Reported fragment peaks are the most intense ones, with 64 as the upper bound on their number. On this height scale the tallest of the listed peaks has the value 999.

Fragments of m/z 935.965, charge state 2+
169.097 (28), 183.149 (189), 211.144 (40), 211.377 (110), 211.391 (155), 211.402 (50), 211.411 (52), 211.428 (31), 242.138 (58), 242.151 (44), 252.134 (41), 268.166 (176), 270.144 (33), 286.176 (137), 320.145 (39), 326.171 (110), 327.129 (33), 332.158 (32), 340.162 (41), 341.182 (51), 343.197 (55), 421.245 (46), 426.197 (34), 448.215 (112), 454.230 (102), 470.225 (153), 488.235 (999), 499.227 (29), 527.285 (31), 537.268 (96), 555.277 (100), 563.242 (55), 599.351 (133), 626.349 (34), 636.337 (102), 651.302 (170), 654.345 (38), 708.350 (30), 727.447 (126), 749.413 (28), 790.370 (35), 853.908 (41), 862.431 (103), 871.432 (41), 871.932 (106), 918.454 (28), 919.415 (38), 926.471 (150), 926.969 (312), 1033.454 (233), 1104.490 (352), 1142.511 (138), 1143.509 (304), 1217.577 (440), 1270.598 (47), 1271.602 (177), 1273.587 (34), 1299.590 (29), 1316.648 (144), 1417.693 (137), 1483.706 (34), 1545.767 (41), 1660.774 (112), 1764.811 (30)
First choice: PIDQTVLANEQVDSEGR
How sure: 99%
Alternatives: none
Modified residues: none
Elemental formula: C77H127N23O31
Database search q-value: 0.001
Protein's organism: Synechocystis sp.
Peak labels:
183.149  a2+
211.144  b2+
326.171  b3+
448.215  y4+
454.230  b4+
527.285  a5+
537.268  b5-H2O+
555.277  b5+
563.242  y5+
626.349  a6+
636.337  b6-H2O+
654.345  b6+
749.413  b7-H2O+
790.370  y7+
919.415  y8+
1033.454  y9+
1104.490  y10+
1217.577  y11+
1316.648  y12+
1417.693  y13+
1660.774  y15+

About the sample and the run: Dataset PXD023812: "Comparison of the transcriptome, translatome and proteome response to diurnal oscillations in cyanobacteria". Organism(s): Synechocystis sp. PCC 6803 substr. GT-I. Experimental condition: strain: PCC 6803 substrain GT-I; material: cells; medium: BG-11; setting: turbidostat photobioreactor, artificial day-night light regime, 7% CO2. Proteins were subjected to digestion with trypsin. The measurements used Q Exactive HF as the mass spectrometer and HCD for fragmentation.